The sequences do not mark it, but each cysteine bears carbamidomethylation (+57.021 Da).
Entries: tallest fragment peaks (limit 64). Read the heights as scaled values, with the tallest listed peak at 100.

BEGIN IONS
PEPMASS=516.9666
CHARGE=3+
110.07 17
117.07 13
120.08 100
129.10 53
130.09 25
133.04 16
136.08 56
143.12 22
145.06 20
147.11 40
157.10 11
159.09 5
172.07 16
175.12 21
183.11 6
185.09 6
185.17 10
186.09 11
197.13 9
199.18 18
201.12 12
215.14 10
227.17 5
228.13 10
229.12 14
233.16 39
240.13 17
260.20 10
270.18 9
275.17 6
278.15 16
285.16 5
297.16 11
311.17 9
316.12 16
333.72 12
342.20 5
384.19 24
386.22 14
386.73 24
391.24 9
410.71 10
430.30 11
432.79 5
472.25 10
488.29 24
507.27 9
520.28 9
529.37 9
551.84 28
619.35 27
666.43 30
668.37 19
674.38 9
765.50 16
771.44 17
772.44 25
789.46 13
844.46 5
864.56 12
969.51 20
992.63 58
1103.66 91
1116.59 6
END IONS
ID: SGNGIQGAVVHVLGIK
Match confidence: 0.99
Monoisotopic mass: 1547.8784 Da | Precursor mass error: -0.3 ppm | Intensity explained: 38% | Cleavages seen: 10 of 15 | Observed mass: 1547.878 Da | Residues whose order the peaks leave open: S1-G2, N3-G4, I5-Q6, G7-A8, L13-G14
Fragment matches: 110.07 [imm. H], 117.07 [a2], 129.10 [y1-H2O], 130.09 [y1-NH3], 145.06 [b2], 147.11 [y1], 228.13 [GAV internal], 260.20 [y2], 270.18 [AVV internal], 285.16 [NGI internal], 316.12 [b4], 333.72 [y6 2+], 430.30 [y4], 432.79 [y8 2+], 529.37 [y5], 666.43 [y6], 765.50 [y7], 864.56 [y8], 992.63 [y10], 1103.66 [y11-NH3]

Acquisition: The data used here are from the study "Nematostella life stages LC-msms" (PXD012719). Source species: Nematostella vectensis. The digestion used trypsin. Mass spectrometer: Q Exactive. Note that fragments of known charge are reported as if singly charged.